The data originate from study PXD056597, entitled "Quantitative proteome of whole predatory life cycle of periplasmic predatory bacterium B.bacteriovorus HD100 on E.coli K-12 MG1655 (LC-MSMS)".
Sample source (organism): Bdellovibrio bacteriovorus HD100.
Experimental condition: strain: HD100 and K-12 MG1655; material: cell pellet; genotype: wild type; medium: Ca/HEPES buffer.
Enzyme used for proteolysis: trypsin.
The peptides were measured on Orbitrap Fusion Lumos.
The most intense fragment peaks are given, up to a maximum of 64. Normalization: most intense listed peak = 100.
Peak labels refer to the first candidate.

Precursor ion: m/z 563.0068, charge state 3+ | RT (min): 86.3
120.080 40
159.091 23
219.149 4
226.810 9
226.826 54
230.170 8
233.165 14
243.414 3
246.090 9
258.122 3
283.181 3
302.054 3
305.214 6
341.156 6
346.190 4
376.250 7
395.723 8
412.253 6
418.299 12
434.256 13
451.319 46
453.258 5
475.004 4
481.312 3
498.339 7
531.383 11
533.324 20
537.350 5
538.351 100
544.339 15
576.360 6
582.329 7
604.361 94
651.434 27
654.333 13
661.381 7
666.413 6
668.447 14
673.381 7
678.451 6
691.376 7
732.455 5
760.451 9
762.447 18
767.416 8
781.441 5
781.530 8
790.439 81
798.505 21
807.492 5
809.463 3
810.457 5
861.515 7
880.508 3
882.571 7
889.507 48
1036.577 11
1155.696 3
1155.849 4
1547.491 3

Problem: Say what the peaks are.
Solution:
y1 +K[+304.2071] 451.319
y2 +S 538.351
y3 +I 651.434
y4 +F 798.505
b1 +[+304.2071]-E 434.256
b2 +V 533.324
b3 +A 604.361
b4 +W 790.439
b5 +V 889.507
b6 +F 1036.577
a3 576.360
a4 762.447
a5 861.515
int. AW 258.122
F immonium 120.080
W immonium 159.091
intact tag 305.214

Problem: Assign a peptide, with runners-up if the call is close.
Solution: [+304.2071]-EVAWVFISK[+304.2071] (high, 99%)

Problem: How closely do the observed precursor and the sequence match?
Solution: The computed m/z is 563.0073; the error is therefore -0.9 ppm.